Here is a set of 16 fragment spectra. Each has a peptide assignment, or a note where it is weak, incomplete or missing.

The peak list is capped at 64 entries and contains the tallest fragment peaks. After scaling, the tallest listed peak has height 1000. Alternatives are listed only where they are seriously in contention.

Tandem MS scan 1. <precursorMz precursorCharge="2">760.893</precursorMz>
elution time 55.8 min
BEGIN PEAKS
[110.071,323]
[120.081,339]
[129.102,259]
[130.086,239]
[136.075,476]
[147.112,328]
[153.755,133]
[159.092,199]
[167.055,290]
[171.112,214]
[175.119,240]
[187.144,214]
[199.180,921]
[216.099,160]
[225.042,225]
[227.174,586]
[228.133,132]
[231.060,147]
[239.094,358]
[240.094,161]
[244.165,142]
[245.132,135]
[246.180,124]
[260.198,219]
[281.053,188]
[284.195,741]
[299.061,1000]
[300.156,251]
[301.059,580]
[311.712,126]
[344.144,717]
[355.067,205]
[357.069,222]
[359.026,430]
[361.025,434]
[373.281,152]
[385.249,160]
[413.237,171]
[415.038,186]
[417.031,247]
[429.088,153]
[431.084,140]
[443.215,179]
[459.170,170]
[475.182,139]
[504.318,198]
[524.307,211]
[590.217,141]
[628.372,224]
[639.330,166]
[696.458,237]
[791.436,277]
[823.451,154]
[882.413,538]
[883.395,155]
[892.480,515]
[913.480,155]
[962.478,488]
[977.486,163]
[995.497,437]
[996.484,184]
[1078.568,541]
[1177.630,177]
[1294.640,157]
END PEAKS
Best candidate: DDIVWTYSGVRPL (99%)
Molecular formula: C70H105N17O21 | Cleavages seen: 7 of 12
Assignments: imm. Y = 136.075; imm. W = 159.092; b2 = 231.060; b3 = 344.144; y3 = 385.249; b4 = 443.215; y5-NH3 = 524.307; y6 = 628.372; y7 = 791.436; y8 = 892.480; y9 = 1078.568; y10 = 1177.630

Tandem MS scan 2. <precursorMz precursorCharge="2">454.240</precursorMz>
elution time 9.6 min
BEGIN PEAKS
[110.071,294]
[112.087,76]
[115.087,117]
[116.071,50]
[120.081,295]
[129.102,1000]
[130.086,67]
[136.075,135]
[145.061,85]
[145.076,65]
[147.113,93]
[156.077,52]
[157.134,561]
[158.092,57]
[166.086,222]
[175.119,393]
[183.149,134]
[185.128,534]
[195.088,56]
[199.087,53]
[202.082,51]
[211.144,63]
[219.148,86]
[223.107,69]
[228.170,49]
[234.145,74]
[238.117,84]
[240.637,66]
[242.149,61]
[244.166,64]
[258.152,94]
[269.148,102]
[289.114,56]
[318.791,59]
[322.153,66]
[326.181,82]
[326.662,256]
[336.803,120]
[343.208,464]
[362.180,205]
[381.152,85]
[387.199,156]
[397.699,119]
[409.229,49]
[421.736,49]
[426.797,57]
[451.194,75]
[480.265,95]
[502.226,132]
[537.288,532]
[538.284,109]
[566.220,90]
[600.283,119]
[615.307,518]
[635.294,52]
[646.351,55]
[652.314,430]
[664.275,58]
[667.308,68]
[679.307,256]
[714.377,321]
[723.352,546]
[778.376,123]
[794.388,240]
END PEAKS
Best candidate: KVIDEM(ox)R via the M+1 peak (90%)
Molecular formula: C37H67N11O13S | Cleavages seen: 6 of 6
Assignments: imm. R-NH3 = 112.087; y1-NH3 = 158.092; y1 = 175.119; b2-NH3 = 211.144; b2 = 228.170; y2 = 322.153; y3-CH4SO = 387.199; p-CH4SO 2+ = 421.736; y3 = 451.194; y4-CH4SO = 502.226; y4 = 566.220; y5-CH4SO = 615.307; y5 = 679.307; y6-CH4SO = 714.377; y6 = 778.376

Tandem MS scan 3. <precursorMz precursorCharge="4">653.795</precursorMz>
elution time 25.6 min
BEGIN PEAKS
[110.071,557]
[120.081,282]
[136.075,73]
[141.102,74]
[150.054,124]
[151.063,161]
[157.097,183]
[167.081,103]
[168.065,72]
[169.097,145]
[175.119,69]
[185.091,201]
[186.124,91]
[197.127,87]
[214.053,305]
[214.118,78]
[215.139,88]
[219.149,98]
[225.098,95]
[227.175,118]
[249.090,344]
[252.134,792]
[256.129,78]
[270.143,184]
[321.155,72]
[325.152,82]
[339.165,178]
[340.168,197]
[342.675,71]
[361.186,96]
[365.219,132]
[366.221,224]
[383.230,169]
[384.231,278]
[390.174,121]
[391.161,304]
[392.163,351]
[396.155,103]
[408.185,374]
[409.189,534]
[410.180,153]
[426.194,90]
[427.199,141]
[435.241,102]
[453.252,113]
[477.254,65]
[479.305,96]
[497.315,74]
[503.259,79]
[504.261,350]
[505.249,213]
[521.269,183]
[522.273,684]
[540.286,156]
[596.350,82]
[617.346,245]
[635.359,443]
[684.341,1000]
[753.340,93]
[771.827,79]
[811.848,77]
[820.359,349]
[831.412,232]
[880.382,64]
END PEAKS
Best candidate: TM(ox)FVNVQHPGEEGDSHFPNNSPR (90%)
Molecular formula: C111H162N34O38S | Cleavages seen: 7 of 22
Assignments: imm. H = 110.071; imm. F = 120.081; y1 = 175.119; b2-CH4SO = 185.091; b2 = 249.090; y6 2+ = 342.675; internal FVN = 361.186; b3 = 396.155; y6 = 684.341; y14 2+ = 771.827; y15-NH3 2+ = 811.848; y15 2+ = 820.359; y7 = 831.412; y16-NH3 2+ = 880.382

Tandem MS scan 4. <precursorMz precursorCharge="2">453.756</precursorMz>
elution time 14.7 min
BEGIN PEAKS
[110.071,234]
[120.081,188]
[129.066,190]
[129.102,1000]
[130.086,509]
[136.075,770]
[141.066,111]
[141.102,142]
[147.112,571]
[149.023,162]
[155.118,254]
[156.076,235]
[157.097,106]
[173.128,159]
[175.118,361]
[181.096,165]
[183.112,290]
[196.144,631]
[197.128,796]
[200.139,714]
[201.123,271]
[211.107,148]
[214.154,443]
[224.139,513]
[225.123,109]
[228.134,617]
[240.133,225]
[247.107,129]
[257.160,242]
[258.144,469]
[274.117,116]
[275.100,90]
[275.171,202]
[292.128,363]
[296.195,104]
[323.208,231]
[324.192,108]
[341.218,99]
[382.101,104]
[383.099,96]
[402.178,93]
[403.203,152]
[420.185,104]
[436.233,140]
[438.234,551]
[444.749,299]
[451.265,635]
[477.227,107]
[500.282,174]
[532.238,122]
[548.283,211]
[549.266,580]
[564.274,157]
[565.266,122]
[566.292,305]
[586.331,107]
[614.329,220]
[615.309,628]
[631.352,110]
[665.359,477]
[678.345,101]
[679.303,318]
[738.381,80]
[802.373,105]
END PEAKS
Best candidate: QLVQYQK (99%)
Molecular formula: C41H67N11O12 | Cleavages seen: 5 of 6
Assignments: y1-H2O = 129.102; y1-NH3 = 130.086; imm. Y = 136.075; y1 = 147.112; internal VQ-CO = 200.139; a2 = 214.154; b2-H2O = 224.139; b2-NH3 = 225.123; internal VQ = 228.134; y2-H2O = 257.160; y2-NH3 = 258.144; y2 = 275.171; internal QY = 292.128; b3-H2O = 323.208; b3-NH3 = 324.192; b3 = 341.218; internal QYQ = 420.185; y3 = 438.234; p-H2O 2+ = 444.749; b4-H2O = 451.265; y4-H2O = 548.283; y4-NH3 = 549.266; y4 = 566.292; b5-H2O = 614.329; b5-NH3 = 615.309; y5 = 665.359

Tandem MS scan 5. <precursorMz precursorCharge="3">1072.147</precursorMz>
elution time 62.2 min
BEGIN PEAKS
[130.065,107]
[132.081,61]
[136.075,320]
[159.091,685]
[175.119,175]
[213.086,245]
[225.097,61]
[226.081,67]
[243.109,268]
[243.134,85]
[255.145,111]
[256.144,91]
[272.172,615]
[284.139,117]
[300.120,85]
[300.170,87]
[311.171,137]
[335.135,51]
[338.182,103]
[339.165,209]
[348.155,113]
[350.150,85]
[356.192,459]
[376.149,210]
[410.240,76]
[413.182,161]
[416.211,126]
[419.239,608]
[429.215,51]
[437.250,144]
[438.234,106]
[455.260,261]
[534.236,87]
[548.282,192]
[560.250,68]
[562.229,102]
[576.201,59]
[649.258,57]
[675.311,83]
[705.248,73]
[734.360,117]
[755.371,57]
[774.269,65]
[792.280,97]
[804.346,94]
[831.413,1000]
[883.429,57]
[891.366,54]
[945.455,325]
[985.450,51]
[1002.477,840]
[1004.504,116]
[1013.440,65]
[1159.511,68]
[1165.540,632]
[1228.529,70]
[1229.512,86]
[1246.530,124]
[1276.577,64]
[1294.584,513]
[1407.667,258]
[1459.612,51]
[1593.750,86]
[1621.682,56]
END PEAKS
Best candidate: QNIVN(deam)GQQM(ox)ESPDYWLEYGNPWEFPR (90%)
Molecular formula: C145H200N36O46S | Cleavages seen: 19 of 25
Assignments: imm. Y = 136.075; imm. W = 159.091; y1 = 175.119; internal PD = 213.086; b2-H2O = 225.097; b2-NH3 = 226.081; b2 = 243.109; internal LE = 243.134; y2-NH3 = 255.145; internal PW-CO = 256.144; y2 = 272.172; internal PW = 284.139; internal SPD = 300.120; internal WL = 300.170; internal YGN = 335.135; b3-H2O = 338.182; b3-NH3 = 339.165; internal YW = 350.150; b3 = 356.192; internal PDY = 376.149; internal PWE = 413.182; y6 2+ = 416.211; y3 = 419.239; internal WLE = 429.215; b4-H2O = 437.250; b4-NH3 = 438.234; b4 = 455.260; y4 = 548.282; internal PWEF = 560.250; internal PDYW = 562.229; internal PDYWL = 675.311; y5 = 734.360; b7 = 755.371; y6 = 831.413; b8 = 883.429; y7 = 945.455; y8-NH3 = 985.450; y8 = 1002.477; b9-NH3 = 1013.440; b10 = 1159.511; y9 = 1165.540; b11-H2O = 1228.529; b11-NH3 = 1229.512; b11 = 1246.530; y10-H2O = 1276.577; y10 = 1294.584; y11 = 1407.667; y12 = 1593.750; b14 = 1621.682

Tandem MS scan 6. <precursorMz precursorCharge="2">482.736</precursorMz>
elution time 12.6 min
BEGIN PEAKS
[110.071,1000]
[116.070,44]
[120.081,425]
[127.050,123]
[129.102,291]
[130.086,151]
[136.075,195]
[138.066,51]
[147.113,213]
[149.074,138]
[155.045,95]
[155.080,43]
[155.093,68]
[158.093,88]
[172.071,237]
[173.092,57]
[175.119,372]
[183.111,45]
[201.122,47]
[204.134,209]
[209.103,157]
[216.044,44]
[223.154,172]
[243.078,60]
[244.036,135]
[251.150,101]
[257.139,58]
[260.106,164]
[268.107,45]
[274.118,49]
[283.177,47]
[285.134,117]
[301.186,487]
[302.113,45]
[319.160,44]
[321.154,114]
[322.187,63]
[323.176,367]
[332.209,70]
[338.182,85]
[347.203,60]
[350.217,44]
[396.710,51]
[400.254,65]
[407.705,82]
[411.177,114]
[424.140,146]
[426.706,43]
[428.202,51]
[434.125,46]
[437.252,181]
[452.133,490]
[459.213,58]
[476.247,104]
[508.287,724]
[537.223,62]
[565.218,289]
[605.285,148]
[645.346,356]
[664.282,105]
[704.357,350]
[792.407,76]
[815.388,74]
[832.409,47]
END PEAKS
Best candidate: MQVEEATR via the M+1 peak (99%)
Molecular formula: C38H66N12O15S | Cleavages seen: 6 of 7
Assignments: y1-NH3 = 158.093; y1 = 175.119; b2-NH3 = 243.078; b2 = 260.106; y3 = 347.203; y7-H2O 2+ = 407.705; y4 = 476.247; y5 = 605.285; y6 = 704.357; y7-NH3 = 815.388; y7 = 832.409

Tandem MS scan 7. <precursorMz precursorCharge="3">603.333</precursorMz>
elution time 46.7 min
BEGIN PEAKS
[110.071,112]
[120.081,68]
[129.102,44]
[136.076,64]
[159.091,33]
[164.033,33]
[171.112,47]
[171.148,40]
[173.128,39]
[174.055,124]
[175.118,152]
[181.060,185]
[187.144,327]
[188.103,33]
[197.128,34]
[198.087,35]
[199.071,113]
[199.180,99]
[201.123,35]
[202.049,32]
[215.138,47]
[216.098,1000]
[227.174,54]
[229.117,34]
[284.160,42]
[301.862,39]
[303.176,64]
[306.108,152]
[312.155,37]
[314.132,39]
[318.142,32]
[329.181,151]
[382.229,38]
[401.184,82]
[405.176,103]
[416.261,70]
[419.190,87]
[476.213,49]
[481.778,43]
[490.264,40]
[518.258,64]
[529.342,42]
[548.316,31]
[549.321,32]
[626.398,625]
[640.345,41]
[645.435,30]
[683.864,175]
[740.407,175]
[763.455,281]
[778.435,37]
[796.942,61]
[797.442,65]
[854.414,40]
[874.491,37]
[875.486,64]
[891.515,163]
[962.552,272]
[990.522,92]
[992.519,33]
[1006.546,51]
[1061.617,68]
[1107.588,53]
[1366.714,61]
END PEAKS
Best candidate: SQILSW(diox)VAQHPLLQR (90%)
Molecular formula: C81H130N24O23 | Cleavages seen: 13 of 14
Assignments: imm. H = 110.071; imm. W = 159.091; internal VA = 171.112; internal LS-CO = 173.128; y1 = 175.118; a2 = 188.103; b2-H2O = 198.087; b2-NH3 = 199.071; internal IL-CO = 199.180; internal LS = 201.123; b2 = 216.098; internal IL = 227.174; y2 = 303.176; internal SW(diox) = 306.108; b3-NH3 = 312.155; internal W(diox)V = 318.142; b3 = 329.181; y6 2+ = 382.229; internal LSW(diox)-H2O = 401.184; internal SW(diox)V = 405.176; y3 = 416.261; internal LSW(diox) = 419.190; internal SW(diox)VA = 476.213; y8 2+ = 481.778; internal LSW(diox)V = 518.258; y4 = 529.342; y5 = 626.398; y10 2+ = 640.345; y11 2+ = 683.864; y12 2+ = 740.407; y6 = 763.455; y13 2+ = 796.942; y13 2+ isotope = 797.442; y7-NH3 = 874.491; y7 = 891.515; y8 = 962.552; y9 = 1061.617; y11 = 1366.714

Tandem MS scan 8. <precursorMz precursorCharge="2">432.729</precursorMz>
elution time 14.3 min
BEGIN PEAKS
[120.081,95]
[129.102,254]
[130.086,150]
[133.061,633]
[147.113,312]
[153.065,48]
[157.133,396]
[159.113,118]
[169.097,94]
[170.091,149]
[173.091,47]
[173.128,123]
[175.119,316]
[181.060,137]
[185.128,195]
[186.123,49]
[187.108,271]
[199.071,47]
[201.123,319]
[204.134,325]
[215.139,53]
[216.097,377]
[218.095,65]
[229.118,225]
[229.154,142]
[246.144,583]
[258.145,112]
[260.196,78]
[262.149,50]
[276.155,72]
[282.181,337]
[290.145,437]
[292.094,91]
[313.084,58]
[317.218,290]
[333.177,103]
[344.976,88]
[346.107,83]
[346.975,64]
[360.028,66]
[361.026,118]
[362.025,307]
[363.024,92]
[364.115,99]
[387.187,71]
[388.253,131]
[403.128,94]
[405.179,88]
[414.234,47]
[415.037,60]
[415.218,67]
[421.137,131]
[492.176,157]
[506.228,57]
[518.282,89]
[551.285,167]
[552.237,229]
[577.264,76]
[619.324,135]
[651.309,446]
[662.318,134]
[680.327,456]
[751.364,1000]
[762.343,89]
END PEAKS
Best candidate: IAEM(diox)AGIK (90%)
Molecular formula: C36H65N9O13S | Cleavages seen: 7 of 7
Assignments: y1-H2O = 129.102; y1-NH3 = 130.086; y1 = 147.113; a2 = 157.133; b2 = 185.128; y2 = 260.196; internal M(diox)AG = 292.094; y3 = 317.218; internal AEM(diox)-H2O = 346.107; internal AEM(diox) = 364.115; y4 = 388.253; internal M(diox)AGI = 405.179; internal EM(diox)AG = 421.137; y5 = 551.285; y6-H2O = 662.318; y6 = 680.327; y7 = 751.364

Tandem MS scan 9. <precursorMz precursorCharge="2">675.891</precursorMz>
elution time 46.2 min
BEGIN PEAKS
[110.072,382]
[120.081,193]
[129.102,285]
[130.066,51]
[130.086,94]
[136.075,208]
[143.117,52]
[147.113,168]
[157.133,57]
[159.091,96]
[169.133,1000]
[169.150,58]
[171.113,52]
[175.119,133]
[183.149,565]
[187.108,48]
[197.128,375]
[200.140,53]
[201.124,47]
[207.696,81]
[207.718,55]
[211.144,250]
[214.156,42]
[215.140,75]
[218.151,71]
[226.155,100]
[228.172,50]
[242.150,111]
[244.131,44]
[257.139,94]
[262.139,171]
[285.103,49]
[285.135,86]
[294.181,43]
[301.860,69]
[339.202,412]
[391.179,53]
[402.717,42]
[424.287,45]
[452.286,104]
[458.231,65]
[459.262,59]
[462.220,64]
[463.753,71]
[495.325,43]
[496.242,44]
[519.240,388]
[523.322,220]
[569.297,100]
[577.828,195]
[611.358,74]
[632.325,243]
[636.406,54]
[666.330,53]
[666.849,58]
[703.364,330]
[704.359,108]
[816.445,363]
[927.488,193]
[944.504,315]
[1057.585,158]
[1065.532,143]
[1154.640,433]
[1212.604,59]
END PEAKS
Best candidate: PVPLQLAIGAEDK (90%)
Molecular formula: C61H103N15O19 | Cleavages seen: 11 of 12
Assignments: y1-H2O = 129.102; y1-NH3 = 130.086; internal IG-CO = 143.117; y1 = 147.113; a2 = 169.133; internal IG = 171.113; internal PL-CO = 183.149; b2 = 197.128; internal PL = 211.144; internal LQ-CO = 214.156; internal LQ = 242.150; y2-H2O = 244.131; y2 = 262.139; b3 = 294.181; internal PLQ = 339.202; y3 = 391.179; internal PLQL = 452.286; y4 = 462.220; y9-H2O 2+ = 463.753; y5 = 519.240; internal PLQLA = 523.322; y11 2+ = 577.828; y6 = 632.325; internal PLQLAI = 636.406; y7 = 703.364; y8 = 816.445; y9 = 944.504; y10 = 1057.585; y11 = 1154.640

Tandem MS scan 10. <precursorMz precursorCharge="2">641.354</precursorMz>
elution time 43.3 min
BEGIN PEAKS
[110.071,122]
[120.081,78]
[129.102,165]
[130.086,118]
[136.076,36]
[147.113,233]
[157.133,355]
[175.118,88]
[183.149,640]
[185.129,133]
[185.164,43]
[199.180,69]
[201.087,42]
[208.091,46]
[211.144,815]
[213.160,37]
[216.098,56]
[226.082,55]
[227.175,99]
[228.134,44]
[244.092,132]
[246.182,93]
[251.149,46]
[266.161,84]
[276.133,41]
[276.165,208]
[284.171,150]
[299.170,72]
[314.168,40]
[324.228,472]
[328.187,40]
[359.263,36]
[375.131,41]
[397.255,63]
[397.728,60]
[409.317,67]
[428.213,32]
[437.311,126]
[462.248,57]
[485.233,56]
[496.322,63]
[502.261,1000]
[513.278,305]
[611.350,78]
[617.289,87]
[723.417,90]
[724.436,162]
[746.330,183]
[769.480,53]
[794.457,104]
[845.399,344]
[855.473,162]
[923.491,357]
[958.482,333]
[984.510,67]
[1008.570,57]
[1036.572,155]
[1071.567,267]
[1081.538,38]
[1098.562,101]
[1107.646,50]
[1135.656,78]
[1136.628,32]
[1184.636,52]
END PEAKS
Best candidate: PLLLVEDPETR (99%)
Molecular formula: C57H96N14O19 | Cleavages seen: 8 of 10
Assignments: y1 = 175.118; a2 = 183.149; internal LV-CO = 185.164; internal LL-CO = 199.180; b2 = 211.144; internal LV = 213.160; internal LL = 227.175; y2 = 276.165; b3 = 324.228; a4 = 409.317; b4 = 437.311; y4-NH3 = 485.233; y4 = 502.261; y5 = 617.289; y6 = 746.330; y7 = 845.399; y8 = 958.482; y9 = 1071.567

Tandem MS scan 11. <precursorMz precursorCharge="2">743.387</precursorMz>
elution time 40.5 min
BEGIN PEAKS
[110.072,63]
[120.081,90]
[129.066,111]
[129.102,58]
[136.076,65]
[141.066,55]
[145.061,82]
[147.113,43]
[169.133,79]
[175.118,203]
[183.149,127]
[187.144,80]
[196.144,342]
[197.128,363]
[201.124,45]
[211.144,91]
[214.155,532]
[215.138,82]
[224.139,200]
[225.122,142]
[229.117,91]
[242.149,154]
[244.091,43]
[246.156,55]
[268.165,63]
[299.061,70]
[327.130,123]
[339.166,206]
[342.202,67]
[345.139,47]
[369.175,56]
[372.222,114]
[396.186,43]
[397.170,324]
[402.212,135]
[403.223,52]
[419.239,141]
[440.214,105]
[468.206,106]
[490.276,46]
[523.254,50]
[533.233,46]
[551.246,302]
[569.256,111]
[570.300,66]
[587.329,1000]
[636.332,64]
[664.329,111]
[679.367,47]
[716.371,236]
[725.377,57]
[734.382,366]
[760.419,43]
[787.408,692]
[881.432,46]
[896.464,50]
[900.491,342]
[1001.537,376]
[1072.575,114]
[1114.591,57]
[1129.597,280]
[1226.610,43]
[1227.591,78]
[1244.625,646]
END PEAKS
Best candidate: QLN(deam)GATIAEPAPFR (90%) or QLN(deam)GATLAEPAPFR (5%)
Molecular formula: C66H104N18O21 | Cleavages seen: 11 of 13
Assignments under the best match: imm. F = 120.081; internal GA = 129.066; y1 = 175.118; internal TI-CO = 187.144; internal TI-H2O = 197.128; internal LN(deam)-CO = 201.124; a2 = 214.155; internal TI = 215.138; b2-H2O = 224.139; b2-NH3 = 225.122; internal LN(deam) = 229.117; b2 = 242.149; internal N(deam)GA = 244.091; b3-H2O = 339.166; internal N(deam)GAT = 345.139; internal AEPA = 369.175; b4-H2O = 396.186; b4-NH3 = 397.170; y3-NH3 = 402.212; y3 = 419.239; b5-NH3 = 468.206; y4 = 490.276; b6-NH3 = 569.256; y5-NH3 = 570.300; y5 = 587.329; y6 = 716.371; p-H2O 2+ = 734.382; y7 = 787.408; b9-H2O = 881.432; y8 = 900.491; y9 = 1001.537; y10 = 1072.575; y11 = 1129.597; y12-H2O = 1226.610; y12-NH3 = 1227.591; y12 = 1244.625

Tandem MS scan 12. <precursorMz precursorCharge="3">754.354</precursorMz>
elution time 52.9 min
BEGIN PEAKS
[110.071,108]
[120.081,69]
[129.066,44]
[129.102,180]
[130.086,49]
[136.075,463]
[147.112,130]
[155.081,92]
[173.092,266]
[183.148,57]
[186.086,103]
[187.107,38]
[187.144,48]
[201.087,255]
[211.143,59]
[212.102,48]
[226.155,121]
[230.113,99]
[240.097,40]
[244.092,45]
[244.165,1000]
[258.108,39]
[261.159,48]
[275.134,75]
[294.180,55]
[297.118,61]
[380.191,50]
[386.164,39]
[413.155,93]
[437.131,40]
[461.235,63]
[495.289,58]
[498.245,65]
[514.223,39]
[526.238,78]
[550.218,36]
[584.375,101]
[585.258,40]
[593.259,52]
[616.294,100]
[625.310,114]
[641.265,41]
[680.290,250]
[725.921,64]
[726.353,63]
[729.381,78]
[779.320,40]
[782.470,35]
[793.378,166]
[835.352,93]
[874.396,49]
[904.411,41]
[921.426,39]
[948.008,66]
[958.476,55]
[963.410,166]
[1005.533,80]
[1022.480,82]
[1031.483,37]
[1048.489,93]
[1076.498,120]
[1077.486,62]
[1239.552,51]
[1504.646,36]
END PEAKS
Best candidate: AEGQQALDQLYTQLSSM(ox)DPK plus a sodium ion in place of a proton (+21.982 Da), site not determined (90%)
Assignments: y1-H2O = 129.102; y1-NH3 = 130.086; imm. Y = 136.075; y1 = 147.112; a2 = 173.092; internal GQ = 186.086; b2 = 201.087; y2-H2O = 226.155; a3 = 230.113; b3-H2O = 240.097; y2 = 244.165; b3 = 258.108; b4 = 386.164; internal SSM(ox)D = 437.131; b5 = 514.223; b6 = 585.258; y5 = 593.259; y6-CH4SO = 616.294; y6 = 680.290; y7-CH4SO = 729.381; y7 = 793.378; b8 = 835.352; y8-NH3 = 904.411; y8 = 921.426; y9-CH4SO = 958.476; b9 = 963.410; y9 = 1022.480; b10 = 1076.498; b11 = 1239.552

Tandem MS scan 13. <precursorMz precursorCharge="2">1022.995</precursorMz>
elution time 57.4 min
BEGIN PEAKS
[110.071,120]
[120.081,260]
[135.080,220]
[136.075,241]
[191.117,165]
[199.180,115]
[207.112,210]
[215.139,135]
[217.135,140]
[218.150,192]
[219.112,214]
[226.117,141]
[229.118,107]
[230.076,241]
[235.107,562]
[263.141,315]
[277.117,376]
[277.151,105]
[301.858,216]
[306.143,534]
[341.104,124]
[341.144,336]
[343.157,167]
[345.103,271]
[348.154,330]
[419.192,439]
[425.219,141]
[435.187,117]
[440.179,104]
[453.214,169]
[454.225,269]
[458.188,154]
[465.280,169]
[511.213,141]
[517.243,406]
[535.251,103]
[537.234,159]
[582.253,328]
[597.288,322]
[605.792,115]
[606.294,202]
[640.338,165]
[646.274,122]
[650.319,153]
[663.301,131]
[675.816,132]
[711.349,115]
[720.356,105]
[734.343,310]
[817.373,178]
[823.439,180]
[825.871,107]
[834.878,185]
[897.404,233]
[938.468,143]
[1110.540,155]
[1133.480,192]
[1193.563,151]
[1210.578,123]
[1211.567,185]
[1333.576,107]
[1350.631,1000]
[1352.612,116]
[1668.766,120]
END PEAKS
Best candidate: YAAFEIPQDIYAQW(ox)DAK (40%)
Assignments: imm. F = 120.081; imm. Y = 136.075; a2 = 207.112; y2 = 218.150; b2 = 235.107; b3 = 306.143; internal PQD = 341.144; internal AFE = 348.154; internal AAFE = 419.192; a4 = 425.219; b4 = 453.214; internal IPQD = 454.225; y4-H2O = 517.243; y4 = 535.251; b5 = 582.253; y5-NH3 = 646.274; y5 = 663.301; y11 2+ = 675.816; y6 = 734.343; y7 = 897.404; y11 = 1350.631

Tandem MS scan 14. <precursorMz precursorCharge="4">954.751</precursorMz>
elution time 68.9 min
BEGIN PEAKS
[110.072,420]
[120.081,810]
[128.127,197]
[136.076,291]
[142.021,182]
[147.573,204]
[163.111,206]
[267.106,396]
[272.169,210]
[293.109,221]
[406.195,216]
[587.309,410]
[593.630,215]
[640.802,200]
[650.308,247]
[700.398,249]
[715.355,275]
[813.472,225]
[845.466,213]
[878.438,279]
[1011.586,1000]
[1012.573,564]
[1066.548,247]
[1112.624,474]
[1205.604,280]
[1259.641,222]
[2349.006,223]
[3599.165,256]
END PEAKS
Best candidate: EHIADAVEHGASVLLGGKPDALGGNFFTPTILTDVPR via the M+1 peak (50%) or EHIADAVEHGASVLLGGKPDALGGN(deam)FFTPTILTDVPR (10%)
Assignments under the best match: imm. H = 110.072; imm. F = 120.081; b2 = 267.106; y2 = 272.169; y5 = 587.309; y6 = 700.398; b14 2+ = 715.355; y7 = 813.472; y9 = 1011.586; y10 = 1112.624

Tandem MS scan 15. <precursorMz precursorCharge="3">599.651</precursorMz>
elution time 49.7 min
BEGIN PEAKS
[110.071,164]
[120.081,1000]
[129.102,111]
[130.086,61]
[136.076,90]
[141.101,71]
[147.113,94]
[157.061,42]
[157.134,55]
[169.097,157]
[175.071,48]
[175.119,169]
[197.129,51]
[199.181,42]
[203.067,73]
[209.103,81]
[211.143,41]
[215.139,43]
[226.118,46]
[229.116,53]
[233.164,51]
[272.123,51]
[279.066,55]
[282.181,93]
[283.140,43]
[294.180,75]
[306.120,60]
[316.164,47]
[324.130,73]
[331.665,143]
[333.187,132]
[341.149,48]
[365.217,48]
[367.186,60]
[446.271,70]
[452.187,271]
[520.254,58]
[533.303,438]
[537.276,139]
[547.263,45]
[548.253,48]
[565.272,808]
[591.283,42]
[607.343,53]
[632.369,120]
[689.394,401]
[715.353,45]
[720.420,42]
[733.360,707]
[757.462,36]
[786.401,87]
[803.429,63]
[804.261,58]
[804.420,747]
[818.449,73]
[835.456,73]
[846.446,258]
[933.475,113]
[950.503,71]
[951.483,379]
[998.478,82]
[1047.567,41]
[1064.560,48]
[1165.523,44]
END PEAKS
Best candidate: HADQLPALFN(deam)GVSIGTR (99%)
Molecular formula: C79H125N23O25 | Cleavages seen: 14 of 16
Assignments: imm. H = 110.071; imm. F = 120.081; internal PA-CO = 141.101; internal PA = 169.097; y1 = 175.119; b2 = 209.103; internal LP = 211.143; internal N(deam)GV = 272.123; internal LPA = 282.181; b5 2+ = 283.140; b3-H2O = 306.120; y3-NH3 = 316.164; b3 = 324.130; b6 2+ = 331.665; y3 = 333.187; b7 2+ = 367.186; y4 = 446.271; b4 = 452.187; y5 = 533.303; a5 = 537.276; b5-H2O = 547.263; b5 = 565.272; y6 = 632.369; y7 = 689.394; b7-H2O = 715.353; b7 = 733.360; y8-H2O = 786.401; y8 = 804.420; a8 = 818.449; b8 = 846.446; y9-H2O = 933.475; y9 = 951.483; y10 = 1064.560

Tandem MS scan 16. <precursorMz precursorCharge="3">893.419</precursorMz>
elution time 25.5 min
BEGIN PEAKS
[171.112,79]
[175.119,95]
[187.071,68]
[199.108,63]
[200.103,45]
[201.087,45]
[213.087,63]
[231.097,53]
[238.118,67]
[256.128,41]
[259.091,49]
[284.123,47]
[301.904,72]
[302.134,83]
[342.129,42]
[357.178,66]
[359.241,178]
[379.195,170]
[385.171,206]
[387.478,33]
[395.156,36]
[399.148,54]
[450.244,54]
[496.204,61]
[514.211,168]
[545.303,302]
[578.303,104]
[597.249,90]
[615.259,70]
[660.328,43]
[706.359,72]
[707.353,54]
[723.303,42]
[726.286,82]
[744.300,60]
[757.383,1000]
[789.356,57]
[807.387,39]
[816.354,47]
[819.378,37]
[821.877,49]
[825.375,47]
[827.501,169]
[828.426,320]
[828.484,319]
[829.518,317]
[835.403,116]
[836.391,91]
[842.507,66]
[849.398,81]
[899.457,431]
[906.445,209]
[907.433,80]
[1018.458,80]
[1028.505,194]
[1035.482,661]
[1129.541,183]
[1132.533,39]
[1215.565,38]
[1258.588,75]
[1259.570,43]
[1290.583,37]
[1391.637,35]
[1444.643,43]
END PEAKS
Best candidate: AQLHQQEAEPTGEETEAAPDADALR via the M+1 peak (99%)
Molecular formula: C110H173N33O45 | Cleavages seen: 19 of 24
Assignments: internal PT-CO = 171.112; y1 = 175.119; internal GE = 187.071; internal PT = 199.108; b2 = 200.103; internal EA = 201.087; internal PD = 213.087; internal ET = 231.097; internal PTG-H2O = 238.118; internal PTG = 256.128; internal EE = 259.091; internal APD = 284.123; internal TEA = 302.134; y3 = 359.241; y7 2+ = 379.195; internal EPTG = 385.171; internal PDAD = 399.148; b4 = 450.244; internal PTGEE = 514.211; y5 = 545.303; b5 = 578.303; internal PTGEET = 615.259; y6 = 660.328; b6 = 706.359; y7 = 757.383; y16 2+ = 821.877; b15 2+ = 825.375; y8 = 828.426; b7 = 835.403; y9 = 899.457; b8 = 906.445; b9-NH3 = 1018.458; y10 = 1028.505; b9 = 1035.482; y11 = 1129.541; b10 = 1132.533; b11-H2O = 1215.565; y12 = 1258.588; y14 = 1444.643

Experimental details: The peptides result from digestion with trypsin. The mass spectrometer used was Q Exactive, with HCD as the fragmentation method.